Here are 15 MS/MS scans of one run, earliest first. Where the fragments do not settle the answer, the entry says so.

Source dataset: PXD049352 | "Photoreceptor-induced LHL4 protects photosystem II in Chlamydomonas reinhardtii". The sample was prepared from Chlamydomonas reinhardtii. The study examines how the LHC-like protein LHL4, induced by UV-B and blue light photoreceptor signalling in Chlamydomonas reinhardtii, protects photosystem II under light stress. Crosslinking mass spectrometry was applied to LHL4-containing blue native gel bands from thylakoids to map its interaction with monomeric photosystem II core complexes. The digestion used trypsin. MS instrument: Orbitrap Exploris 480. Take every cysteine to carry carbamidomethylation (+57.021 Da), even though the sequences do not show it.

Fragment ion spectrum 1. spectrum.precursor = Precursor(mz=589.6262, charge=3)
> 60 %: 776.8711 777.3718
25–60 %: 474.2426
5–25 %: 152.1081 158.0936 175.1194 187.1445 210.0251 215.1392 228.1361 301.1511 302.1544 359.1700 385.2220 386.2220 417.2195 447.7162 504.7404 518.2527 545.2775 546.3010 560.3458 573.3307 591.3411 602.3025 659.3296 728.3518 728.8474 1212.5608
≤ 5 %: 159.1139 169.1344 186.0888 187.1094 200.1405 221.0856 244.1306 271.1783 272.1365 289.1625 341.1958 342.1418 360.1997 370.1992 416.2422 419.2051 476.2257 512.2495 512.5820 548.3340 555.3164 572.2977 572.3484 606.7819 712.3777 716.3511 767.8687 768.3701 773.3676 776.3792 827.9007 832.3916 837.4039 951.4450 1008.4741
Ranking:
  LTPSRPGGGGGGGGGGAGGAGGR (prob. 0.99)
Measured neutral mass: 1765.857 Da
Order not fixed by the main ion series: L1-T2, S4-R5, P6-G12
Assignments: 158.0936 y1-NH3 | 175.1194 y1 | 186.0888 int(GGA) | 187.1445 a2 | 215.1392 b2 | 272.1365 y3-NH3 | 289.1625 y3 | 341.1958 int(PSR) | 360.1997 y4 | 417.2195 y5 | 474.2426 y6 | 518.2527 y21^3 | 545.2775 y7 | 602.3025 y8 | 606.7819 y18^2 | 659.3296 y9 | 716.3511 y10 | 728.3518 y20^2 | 728.8474 y20^2 isotope | 767.8687 y21-H2O^2 | 768.3701 b21^2 | 773.3676 y11 | 776.8711 y21^2 | 777.3718 y21^2 isotope

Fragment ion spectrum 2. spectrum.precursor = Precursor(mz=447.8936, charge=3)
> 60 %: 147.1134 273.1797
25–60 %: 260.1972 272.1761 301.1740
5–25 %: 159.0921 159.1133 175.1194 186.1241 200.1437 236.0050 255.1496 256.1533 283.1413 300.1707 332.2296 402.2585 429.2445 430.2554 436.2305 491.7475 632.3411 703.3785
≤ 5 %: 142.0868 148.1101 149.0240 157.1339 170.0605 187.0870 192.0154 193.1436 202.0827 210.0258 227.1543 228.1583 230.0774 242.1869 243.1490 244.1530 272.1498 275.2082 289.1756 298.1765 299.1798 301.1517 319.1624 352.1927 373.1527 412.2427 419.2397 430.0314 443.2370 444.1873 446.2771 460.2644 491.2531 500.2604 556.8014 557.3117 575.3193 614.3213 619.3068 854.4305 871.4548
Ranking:
  NDIQPWQERR (prob. 0.90)
Measured neutral mass: 1340.659 Da
Order not fixed by the main ion series: P5-Q7, E8-R9
Assignments: 159.0921 Imm-W | 175.1194 y1 | 202.0827 a2 | 230.0774 b2 | 436.2305 y6^2 | 443.2370 y3-NH3 | 460.2644 y3 | 491.2531 y7-H2O^2 | 491.7475 y7-NH3^2 | 500.2604 y7^2 | 556.8014 y8^2 | 614.3213 y9^2 | 854.4305 y6-NH3 | 871.4548 y6

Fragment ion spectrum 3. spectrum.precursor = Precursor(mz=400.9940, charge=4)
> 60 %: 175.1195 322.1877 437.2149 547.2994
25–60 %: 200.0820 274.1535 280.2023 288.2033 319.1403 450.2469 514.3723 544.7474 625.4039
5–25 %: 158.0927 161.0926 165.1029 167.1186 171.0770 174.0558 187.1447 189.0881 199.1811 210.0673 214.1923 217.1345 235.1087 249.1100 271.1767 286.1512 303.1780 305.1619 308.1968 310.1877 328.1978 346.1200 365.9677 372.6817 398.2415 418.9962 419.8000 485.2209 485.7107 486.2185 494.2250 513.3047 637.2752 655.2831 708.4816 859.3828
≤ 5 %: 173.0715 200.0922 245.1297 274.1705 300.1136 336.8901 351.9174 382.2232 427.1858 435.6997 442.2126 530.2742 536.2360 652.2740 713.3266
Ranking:
  STELLIRKLPFQR (prob. 0.90)
Measured neutral mass: 1599.947 Da
Order not fixed by the main ion series: S1-T2, E3-L9
Assignments: 158.0927 y1-NH3 | 161.0926 a2 | 171.0770 b2-H2O | 175.1195 y1 | 189.0881 b2 | 217.1345 int(PF-CO) | 245.1297 int(PF) | 274.1535 y4^2 | 286.1512 y2-NH3 | 303.1780 y2 | 398.2415 b7-H2O^2 | 450.2469 y3 | 530.2742 y4-NH3 | 547.2994 y4

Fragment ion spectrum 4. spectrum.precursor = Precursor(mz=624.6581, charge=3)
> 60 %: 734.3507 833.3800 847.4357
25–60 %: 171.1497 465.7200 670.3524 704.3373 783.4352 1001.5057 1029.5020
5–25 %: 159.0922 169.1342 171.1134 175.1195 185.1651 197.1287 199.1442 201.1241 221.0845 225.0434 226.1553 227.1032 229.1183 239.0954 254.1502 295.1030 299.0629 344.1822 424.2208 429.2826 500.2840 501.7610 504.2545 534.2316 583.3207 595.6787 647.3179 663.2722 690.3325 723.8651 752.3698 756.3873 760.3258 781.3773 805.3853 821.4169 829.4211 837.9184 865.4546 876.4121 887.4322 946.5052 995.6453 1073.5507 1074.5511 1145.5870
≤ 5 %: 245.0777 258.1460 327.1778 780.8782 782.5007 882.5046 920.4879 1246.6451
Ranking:
  VVIDEATAAHLAQAYGSR (prob. 0.90)
Measured neutral mass: 1870.952 Da
Order not fixed by the main ion series: D4-A8, A12-S17
Assignments: 171.1497 a2 | 175.1195 y1 | 199.1442 b2 | 424.2208 y8-H2O^2 | 501.7610 y9^2 | 752.3698 y7 | 780.8782 y15^2 | 847.4357 y8-H2O | 865.4546 y8 | 1073.5507 y10

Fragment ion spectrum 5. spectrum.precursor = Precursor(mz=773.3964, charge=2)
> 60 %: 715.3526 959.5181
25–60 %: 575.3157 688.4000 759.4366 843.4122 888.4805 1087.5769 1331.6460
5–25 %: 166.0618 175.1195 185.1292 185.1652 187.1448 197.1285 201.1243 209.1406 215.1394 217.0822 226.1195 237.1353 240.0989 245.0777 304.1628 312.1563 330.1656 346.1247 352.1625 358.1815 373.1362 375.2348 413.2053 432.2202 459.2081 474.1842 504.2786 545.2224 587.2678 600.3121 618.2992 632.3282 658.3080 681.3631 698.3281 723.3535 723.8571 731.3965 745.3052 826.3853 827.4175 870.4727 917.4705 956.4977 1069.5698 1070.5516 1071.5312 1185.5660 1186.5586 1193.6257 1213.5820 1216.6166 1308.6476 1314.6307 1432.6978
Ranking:
  ITDEQAEALAESLR (prob. 0.90)
Measured neutral mass: 1544.778 Da
Order not fixed by the main ion series: S12-L13
Assignments: 175.1195 y1 | 185.1292 int(AL) | 187.1448 a2 | 197.1285 b2-H2O | 201.1243 int(SL) | 215.1394 b2 | 217.0822 int(TD) | 245.0777 int(DE) | 312.1563 b3-H2O | 330.1656 b3 | 346.1247 int(TDE) | 373.1362 int(DEQ) | 375.2348 y3 | 459.2081 b4 | 474.1842 int(TDEQ) | 504.2786 y4 | 575.3157 y5 | 587.2678 b5 | 658.3080 b6 | 688.4000 y6 | 759.4366 y7 | 870.4727 y8-H2O | 888.4805 y8 | 959.5181 y9 | 1069.5698 y10-H2O | 1070.5516 y10-NH3 | 1087.5769 y10 | 1216.6166 y11 | 1314.6307 y12-NH3 | 1331.6460 y12 | 1432.6978 y13

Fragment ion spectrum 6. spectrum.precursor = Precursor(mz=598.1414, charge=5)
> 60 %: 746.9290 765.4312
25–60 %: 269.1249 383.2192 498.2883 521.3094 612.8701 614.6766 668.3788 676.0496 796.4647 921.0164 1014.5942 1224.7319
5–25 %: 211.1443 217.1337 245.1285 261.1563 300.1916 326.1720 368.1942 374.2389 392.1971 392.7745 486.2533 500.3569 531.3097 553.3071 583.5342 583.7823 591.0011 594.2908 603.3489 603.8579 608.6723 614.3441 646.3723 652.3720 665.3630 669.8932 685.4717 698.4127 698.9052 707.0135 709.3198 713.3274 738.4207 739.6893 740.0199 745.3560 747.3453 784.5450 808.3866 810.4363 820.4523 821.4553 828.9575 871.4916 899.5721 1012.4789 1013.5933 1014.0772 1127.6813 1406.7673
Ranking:
  GKPLLGEDGKPLPLTSHTLAPVPFFIGGK (prob. 0.90)
Measured neutral mass: 2985.671 Da
Order not fixed by the main ion series: G1-D8, G9-L12, P13-T18, P21-V22, G27-K29
Assignments: 261.1563 y3 | 374.2389 y4 | 383.2192 y7^2 | 392.1971 int(PFF) | 521.3094 y5 | 603.3489 b12^2 | 614.6766 b18^3 | 652.3720 b19^3 | 668.3788 y6 | 676.0496 b20^3 | 765.4312 y7 | 810.4363 b8

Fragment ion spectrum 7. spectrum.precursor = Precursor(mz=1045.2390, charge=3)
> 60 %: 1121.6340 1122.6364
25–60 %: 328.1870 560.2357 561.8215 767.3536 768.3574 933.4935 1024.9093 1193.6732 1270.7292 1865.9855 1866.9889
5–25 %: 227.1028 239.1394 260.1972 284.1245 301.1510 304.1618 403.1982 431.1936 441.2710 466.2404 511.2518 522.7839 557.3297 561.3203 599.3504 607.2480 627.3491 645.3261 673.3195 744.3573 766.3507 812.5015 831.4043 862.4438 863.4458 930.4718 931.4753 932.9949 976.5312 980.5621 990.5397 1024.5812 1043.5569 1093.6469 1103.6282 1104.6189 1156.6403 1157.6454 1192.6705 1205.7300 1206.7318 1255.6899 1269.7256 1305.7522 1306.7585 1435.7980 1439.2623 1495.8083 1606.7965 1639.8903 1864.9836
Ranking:
  KGDLNVGM[Oxidation]VLILPEGFELAPPDRVPAEIK (prob. 0.99)
Measured neutral mass: 3132.695 Da
Order not fixed by the main ion series: K1-D3, L4-V6, G7-M8, P13-E14, G15-E17, P21-D22, R23-V24, P25-E27, I28-K29
Assignments: 260.1972 y2 | 284.1245 b3-NH3 | 301.1510 b3 | 403.1982 int(VGM[Oxidation]V) | 431.1936 int(PEGF) | 466.2404 int(PPDR) | 511.2518 b5-NH3 | 557.3297 y5 | 560.2357 int(PEGFE) | 561.3203 y10^2 | 599.3504 a6 | 627.3491 b6 | 673.3195 int(PEGFEL) | 812.5015 y7 | 831.4043 b8 | 930.4718 b9 | 931.4753 b9 isotope | 932.9949 y17^2 | 1024.5812 y9 | 1043.5569 b10 | 1103.6282 y10-H2O | 1121.6340 y10 | 1122.6364 y10 isotope | 1156.6403 b11 | 1192.6705 y11 | 1193.6732 y11 isotope | 1205.7300 b12-CH4SO | 1269.7256 b12 | 1305.7522 y12 | 1306.7585 y12 isotope | 1495.8083 b14 | 1864.9836 y17

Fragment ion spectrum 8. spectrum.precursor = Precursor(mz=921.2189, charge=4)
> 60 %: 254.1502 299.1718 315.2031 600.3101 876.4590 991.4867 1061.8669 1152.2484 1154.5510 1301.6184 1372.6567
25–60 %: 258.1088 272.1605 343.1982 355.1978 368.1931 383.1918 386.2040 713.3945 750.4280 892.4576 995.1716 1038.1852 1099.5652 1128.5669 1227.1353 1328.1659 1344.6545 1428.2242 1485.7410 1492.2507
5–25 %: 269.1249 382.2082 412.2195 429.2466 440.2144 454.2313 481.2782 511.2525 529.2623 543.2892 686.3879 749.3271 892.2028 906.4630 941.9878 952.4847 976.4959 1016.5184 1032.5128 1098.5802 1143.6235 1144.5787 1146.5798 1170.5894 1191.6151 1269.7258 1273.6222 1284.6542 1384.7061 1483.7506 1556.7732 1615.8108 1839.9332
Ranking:
  VQASLAEGASLSDAWSRIPEKLAFYDYIGNNPAK (prob. 0.99)
Measured neutral mass: 3680.846 Da
Order not fixed by the main ion series: V1-Q2, G8-A9, S16-I18, P19-K21, P32-K34
Assignments: 254.1502 int(ASL-H2O) | 258.1088 int(AEG) | 272.1605 int(ASL) | 299.1718 b3 | 315.2031 y3 | 343.1982 int(ASLA) | 355.1978 int(PEK) | 368.1931 b4-H2O | 386.2040 b4 | 412.2195 y4-NH3 | 429.2466 y4 | 481.2782 b5-H2O | 543.2892 y5 | 600.3101 y6 | 686.3879 int(PEKLAF) | 713.3945 y7 | 876.4590 y8 | 952.4847 y25^3 | 991.4867 y9 | 995.1716 y27^3 | 1038.1852 y28^3 | 1061.8669 y29^3 | 1098.5802 y19^2 | 1099.5652 y30^3 | 1128.5669 y31^3 | 1152.2484 y32^3 | 1154.5510 y10 | 1191.6151 y20^2 | 1227.1353 y21^2 | 1284.6542 y22^2 | 1301.6184 y11 | 1328.1659 y23^2 | 1372.6567 y12 | 1384.7061 y24^2 | 1428.2242 y25^2 | 1483.7506 y27-NH3^2 | 1485.7410 y13 | 1492.2507 y27^2 | 1556.7732 y28^2 | 1839.9332 y16

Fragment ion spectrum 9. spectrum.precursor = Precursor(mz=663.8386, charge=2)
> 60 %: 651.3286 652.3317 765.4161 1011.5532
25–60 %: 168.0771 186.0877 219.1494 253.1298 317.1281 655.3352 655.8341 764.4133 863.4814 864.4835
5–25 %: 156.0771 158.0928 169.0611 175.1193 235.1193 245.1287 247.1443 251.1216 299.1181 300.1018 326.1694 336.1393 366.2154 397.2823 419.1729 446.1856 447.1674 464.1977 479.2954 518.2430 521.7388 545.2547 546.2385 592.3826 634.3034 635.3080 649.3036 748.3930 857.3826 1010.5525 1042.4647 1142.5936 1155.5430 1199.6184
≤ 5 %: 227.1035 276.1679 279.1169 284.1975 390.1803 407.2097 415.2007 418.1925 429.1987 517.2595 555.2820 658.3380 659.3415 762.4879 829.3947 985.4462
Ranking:
  QGMFVLPFMTR (prob. 0.99)
Measured neutral mass: 1325.663 Da
Order not fixed by the main ion series: Q1-G2, P7-F8
Assignments: 158.0928 a2 | 168.0771 b2-H2O | 169.0611 b2-NH3 | 175.1193 y1 | 186.0877 b2 | 219.1494 int(FV-CO) | 245.1287 int(PF) | 247.1443 int(FV) | 251.1216 int(MF-CO) | 276.1679 y2 | 279.1169 int(MF) | 299.1181 b3-H2O | 300.1018 b3-NH3 | 317.1281 b3 | 326.1694 y5^2 | 336.1393 int(GMF) | 390.1803 y3-NH3 | 407.2097 y3 | 446.1856 b4-H2O | 447.1674 b4-NH3 | 464.1977 b4 | 545.2547 b5-H2O | 546.2385 b5-NH3 | 634.3034 y5-NH3 | 651.3286 y5 | 658.3380 b6-H2O | 764.4133 y6 | 863.4814 y7 | 1010.5525 y8

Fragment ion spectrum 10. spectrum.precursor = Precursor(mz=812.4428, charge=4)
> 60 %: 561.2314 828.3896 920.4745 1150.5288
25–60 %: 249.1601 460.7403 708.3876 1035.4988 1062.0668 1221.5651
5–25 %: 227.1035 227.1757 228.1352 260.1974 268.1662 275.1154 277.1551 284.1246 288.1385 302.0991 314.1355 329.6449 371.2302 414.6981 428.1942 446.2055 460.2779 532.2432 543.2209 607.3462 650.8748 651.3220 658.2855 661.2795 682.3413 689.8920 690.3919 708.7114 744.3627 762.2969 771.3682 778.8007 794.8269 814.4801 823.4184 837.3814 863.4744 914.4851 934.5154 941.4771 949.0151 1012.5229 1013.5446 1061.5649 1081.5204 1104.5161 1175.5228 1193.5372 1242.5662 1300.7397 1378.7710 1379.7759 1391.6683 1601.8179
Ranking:
  GDLNVGMVLILPEGFELAPPDRVPAEIKEK (prob. 0.60)
Measured neutral mass: 3245.742 Da
Assignments: 689.8920 y12^2 | 690.3919 y12^2 isotope | 814.4801 y7 | 1061.5649 y19^2 | 1062.0668 y19^2 isotope | 1378.7710 y12 | 1379.7759 y12 isotope

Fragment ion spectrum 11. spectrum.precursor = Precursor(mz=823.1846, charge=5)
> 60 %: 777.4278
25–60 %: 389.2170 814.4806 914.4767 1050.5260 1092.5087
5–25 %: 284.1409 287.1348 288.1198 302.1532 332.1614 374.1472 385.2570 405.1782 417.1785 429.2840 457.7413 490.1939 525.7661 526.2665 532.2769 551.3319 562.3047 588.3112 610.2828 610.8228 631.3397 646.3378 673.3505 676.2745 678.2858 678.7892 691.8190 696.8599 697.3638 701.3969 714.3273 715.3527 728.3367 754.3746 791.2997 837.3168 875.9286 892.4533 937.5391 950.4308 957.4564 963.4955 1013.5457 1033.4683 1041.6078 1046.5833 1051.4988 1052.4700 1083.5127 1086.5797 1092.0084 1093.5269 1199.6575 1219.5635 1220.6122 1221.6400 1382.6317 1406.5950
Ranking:
  FLGPFSEGDTPAYLTGEFPGDYGWDTAGLSADPETFKR (prob. 0.90)
Measured neutral mass: 4110.887 Da
Order not fixed by the main ion series: F1-F5, S6-D9, T10-A12, L14-F18, P19-D21, G23-W24, G28-L29, P33-E34, T35-R38
Assignments: 288.1198 int(TGE) | 302.1532 int(GPF) | 332.1614 int(PFS) | 389.2170 y6^2 | 417.1785 int(FPGD) | 490.1939 int(PGDYG) | 525.7661 y9^2 | 526.2665 y9^2 isotope | 551.3319 y4 | 562.3047 b5 | 610.8228 y11^2 | 646.3378 y12^2 | 676.2745 int(PGDYGW) | 696.8599 y13^2 | 697.3638 y13^2 isotope | 728.3367 y20^3 | 754.3746 y14^2 | 777.4278 y6 | 875.9286 y16^2 | 892.4533 y7 | 950.4308 b9 | 957.4564 y17^2 | 963.4955 y8 | 1033.4683 b10-H2O | 1050.5260 y9 | 1092.0084 y20^2 | 1092.5087 y20^2 isotope | 1219.5635 b12 | 1382.6317 b13

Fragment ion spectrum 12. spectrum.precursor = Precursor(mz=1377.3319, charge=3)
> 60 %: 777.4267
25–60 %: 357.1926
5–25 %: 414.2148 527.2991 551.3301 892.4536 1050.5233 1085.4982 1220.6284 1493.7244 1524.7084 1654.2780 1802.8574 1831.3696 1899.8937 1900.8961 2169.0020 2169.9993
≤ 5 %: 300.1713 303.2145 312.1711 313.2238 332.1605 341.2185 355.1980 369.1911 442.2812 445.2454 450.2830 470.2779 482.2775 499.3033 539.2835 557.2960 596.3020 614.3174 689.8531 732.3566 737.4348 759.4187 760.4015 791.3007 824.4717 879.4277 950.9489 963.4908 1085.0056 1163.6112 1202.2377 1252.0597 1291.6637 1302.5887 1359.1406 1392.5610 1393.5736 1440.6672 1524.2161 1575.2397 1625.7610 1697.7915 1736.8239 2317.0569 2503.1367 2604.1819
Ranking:
  GLWLGPLSGTTPAYLTGEFPGDYGWDSAGLSADPETFKR (prob. 0.99)
Measured neutral mass: 4128.974 Da
Order not fixed by the main ion series: G1-W3, P6-L7, G9-T11, P12-F19, P20-D22, G24-W25, P34-E35, K38-R39
Assignments: 300.1713 int(LW) | 303.2145 y2 | 332.1605 int(PAY) | 355.1980 int(GPLS) | 357.1926 b3 | 442.2812 a4 | 445.2454 int(PAYL) | 450.2830 y3 | 470.2779 b4 | 499.3033 a5 | 527.2991 b5 | 551.3301 y4 | 557.2960 int(PLSGTT) | 689.8531 y13^2 | 737.4348 b7 | 759.4187 y6-H2O | 760.4015 y6-NH3 | 777.4267 y6 | 824.4717 b8 | 892.4536 y7 | 963.4908 y8 | 1050.5233 y9 | 1085.0056 y20^2 | 1085.4982 y20^2 isotope | 1163.6112 y10 | 1220.6284 y11 | 1291.6637 y12 | 1493.7244 y14 | 1524.2161 y28^2 | 1736.8239 y16 | 1899.8937 y17 | 1900.8961 y17 isotope | 2169.0020 y20 | 2169.9993 y20 isotope

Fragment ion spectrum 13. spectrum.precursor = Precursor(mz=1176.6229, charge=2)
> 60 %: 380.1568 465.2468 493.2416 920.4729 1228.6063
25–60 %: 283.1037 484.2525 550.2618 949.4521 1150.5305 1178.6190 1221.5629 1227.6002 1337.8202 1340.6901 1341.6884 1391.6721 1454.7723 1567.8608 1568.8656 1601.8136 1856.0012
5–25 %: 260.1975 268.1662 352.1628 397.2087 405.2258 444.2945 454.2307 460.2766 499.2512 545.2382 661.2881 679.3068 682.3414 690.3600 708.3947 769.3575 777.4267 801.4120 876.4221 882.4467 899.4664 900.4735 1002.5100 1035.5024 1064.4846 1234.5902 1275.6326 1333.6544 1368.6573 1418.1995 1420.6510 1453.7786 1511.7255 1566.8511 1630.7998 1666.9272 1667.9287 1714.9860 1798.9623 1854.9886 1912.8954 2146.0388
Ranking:
  GDLNVGMVLILPEGFELAPPDR (prob. 0.90)
Measured neutral mass: 2351.231 Da
Order not fixed by the main ion series: G1-V5, G6-V8, P12-A18, P19-R22
Assignments: 484.2525 y4 | 499.2512 b5 | 769.3575 b8-NH3 | 882.4467 b9-NH3 | 899.4664 b9 | 1227.6002 y11 | 1340.6901 y12 | 1453.7786 y13 | 1566.8511 y14

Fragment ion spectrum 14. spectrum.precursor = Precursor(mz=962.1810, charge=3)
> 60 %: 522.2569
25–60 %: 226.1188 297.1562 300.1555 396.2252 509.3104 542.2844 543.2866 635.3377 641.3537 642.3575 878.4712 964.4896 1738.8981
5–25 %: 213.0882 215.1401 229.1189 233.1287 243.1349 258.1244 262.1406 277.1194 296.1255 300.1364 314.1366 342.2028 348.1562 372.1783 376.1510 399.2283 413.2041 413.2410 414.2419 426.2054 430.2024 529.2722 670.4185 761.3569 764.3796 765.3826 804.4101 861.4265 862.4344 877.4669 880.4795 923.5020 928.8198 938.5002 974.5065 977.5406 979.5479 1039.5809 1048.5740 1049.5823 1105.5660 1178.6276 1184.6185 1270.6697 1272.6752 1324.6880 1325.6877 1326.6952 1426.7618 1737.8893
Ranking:
  AVEIEVPQAVLPDTVFEAVIELPYDK (prob. 0.90)
Measured neutral mass: 2883.521 Da
Order not fixed by the main ion series: V2-E3, P7-A9, V10-V19, P23-Y24, D25-K26
Assignments: 262.1406 y2 | 296.1255 int(PDT-H2O) | 297.1562 int(PQA) | 300.1555 b3 | 314.1366 int(PDT) | 342.2028 int(VEI) | 348.1562 int(FEA) | 372.1783 int(EIE) | 376.1510 int(PYD) | 396.2252 int(VPQA) | 413.2041 int(PDTV) | 413.2410 b4 | 509.3104 int(PQAVL) | 522.2569 y4 | 542.2844 b5 | 635.3377 y5 | 641.3537 b6 | 764.3796 y6 | 877.4669 y7 | 938.5002 y25^3 | 974.5065 y17^2

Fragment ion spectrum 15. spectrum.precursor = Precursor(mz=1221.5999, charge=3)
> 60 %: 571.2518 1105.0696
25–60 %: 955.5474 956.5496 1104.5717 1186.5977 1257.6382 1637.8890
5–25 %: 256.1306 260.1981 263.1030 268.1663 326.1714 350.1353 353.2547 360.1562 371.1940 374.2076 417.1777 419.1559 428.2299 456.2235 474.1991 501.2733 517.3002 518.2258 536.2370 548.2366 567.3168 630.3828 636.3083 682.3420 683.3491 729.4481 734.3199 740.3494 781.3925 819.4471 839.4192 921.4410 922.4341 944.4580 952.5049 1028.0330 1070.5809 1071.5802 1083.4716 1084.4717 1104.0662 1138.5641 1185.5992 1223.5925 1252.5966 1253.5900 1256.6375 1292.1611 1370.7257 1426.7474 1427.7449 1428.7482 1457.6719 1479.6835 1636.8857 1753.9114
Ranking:
  FDSSVFDGLDPLYPGGPFDPLGLADDPEVLQELK (prob. 0.90)
Measured neutral mass: 3661.778 Da
Order not fixed by the main ion series: F1-D2, S4-V5, F6-D10, P11-Y13, P14-D19, P20-L21, G22-L23, P27-E28, Q31-E32, L33-K34
Assignments: 260.1981 y2 | 263.1030 b2 | 268.1663 int(PLG) | 326.1714 int(LDP) | 350.1353 b3 | 360.1562 int(PFD) | 371.1940 int(LQE) | 374.2076 int(PLY) | 417.1777 int(GPFD) | 419.1559 b4-H2O | 456.2235 int(PGGPF) | 517.3002 y4 | 518.2258 b5-H2O | 536.2370 b5 | 567.3168 int(PEVLQ) | 571.2518 int(PGGPFD) | 630.3828 y5 | 729.4481 y6 | 955.5474 y8 | 956.5496 y8 isotope | 1070.5809 y9 | 1071.5802 y9 isotope | 1083.4716 b10 | 1084.4717 b10 isotope | 1104.0662 y21^2 | 1185.5992 y10 | 1256.6375 y11 | 1257.6382 y11 isotope | 1426.7474 y13 | 1427.7449 y13 isotope | 1428.7482 y13 2nd isotope | 1636.8857 y15